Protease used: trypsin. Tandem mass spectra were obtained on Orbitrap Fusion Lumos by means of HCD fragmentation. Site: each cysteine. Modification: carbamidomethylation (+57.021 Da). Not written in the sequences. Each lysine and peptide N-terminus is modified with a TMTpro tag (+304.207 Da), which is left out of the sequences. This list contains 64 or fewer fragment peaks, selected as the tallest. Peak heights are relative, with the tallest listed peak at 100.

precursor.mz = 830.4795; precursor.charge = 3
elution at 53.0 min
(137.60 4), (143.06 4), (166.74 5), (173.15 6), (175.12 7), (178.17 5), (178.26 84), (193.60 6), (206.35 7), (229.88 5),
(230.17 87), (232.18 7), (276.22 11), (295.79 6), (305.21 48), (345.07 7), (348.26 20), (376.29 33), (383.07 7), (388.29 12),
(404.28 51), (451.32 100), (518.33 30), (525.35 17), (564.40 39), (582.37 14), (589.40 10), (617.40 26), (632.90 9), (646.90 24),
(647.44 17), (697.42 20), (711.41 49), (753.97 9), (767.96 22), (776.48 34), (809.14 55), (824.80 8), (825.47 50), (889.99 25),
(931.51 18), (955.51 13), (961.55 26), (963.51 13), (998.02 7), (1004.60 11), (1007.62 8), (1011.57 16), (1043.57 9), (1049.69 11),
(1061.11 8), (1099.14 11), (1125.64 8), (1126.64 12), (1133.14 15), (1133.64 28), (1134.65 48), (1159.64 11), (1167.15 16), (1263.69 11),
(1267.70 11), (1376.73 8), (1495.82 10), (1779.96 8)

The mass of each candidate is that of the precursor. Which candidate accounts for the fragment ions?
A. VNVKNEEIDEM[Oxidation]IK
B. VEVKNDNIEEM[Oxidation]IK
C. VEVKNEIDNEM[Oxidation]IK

A

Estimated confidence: 99%
Peak identities:
305.21 → intact tag
376.29 → a(1)
404.28 → b(1)
451.32 → y(1)
518.33 → b(2)
525.35 → b(4)^2
564.40 → y(2)
582.37 → b(5)^2
589.40 → a(3)
617.40 → b(3)
646.90 → b(6)^2
647.44 → y(3)-CH4SO
711.41 → b(7)^2
767.96 → b(8)^2
776.48 → y(4)-CH4SO
809.14 → p-CH4SO^3
824.80 → p-NH3^3
825.47 → b(9)^2
889.99 → b(10)^2
955.51 → y(5)
963.51 → b(11)^2
1004.60 → y(6)-CH4SO
1011.57 → y(12)-CH4SO^2
1043.57 → y(12)^2
1049.69 → b(4)
1133.64 → y(7)-CH4SO
1376.73 → y(9)-CH4SO